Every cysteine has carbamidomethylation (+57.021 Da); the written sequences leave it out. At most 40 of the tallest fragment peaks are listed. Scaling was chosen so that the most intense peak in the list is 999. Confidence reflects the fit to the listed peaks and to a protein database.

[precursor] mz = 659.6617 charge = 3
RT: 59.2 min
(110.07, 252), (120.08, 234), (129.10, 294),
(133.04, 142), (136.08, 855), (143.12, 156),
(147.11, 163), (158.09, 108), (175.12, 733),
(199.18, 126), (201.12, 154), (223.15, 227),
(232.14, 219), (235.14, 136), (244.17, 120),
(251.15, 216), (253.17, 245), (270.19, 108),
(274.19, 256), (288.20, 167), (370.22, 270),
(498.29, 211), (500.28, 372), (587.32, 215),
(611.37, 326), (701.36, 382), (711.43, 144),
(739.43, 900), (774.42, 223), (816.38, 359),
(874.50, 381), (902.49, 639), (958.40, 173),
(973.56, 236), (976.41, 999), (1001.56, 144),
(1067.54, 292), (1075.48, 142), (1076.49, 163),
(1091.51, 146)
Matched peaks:
| m/z | ion |
|---|---|
| 133.04 | immonium C(cam) |
| 136.08 | immonium Y |
| 158.09 | y1-NH3 |
| 175.12 | y1 |
| 253.17 | b2-NH3 |
| 270.19 | b2 |
| 274.19 | y2 |
| 370.22 | b6²⁺ |
| 498.29 | b4 |
| 500.28 | y4 |
| 587.32 | y5 |
| 611.37 | b5 |
| 701.36 | y6 |
| 711.43 | a6 |
| 739.43 | b6 |
| 816.38 | y7 |
| 874.50 | a7 |
| 902.49 | b7 |
| 958.40 | y8-H2O |
| 973.56 | a8 |
| 976.41 | y8 |
| 1001.56 | b8 |
| 1075.48 | y9 |
What it could be:
  LRPMLQYVCDNSPEVR	confident, 99%
Modifications: only the fixed ones
Mass error: +1.2 ppm
Explained intensity: 72%
Cleavages seen: 12 of 15
From protein: Importin-5 (IPO5, O00410)
Measured neutral mass: 1975.963 Da
Order not shown by the fragments: L1-R2, P3-M4, P13-E14

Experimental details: Organism of origin: Homo sapiens. Experimental condition: clinical group: histologically normal; time: adult; material: ovary; extract: SDS-PAGE gel protein fractionation; method: gel fractionation, LTQ Orbitrap Elite; fraction: 08. Tandem mass spectra were obtained by HCD.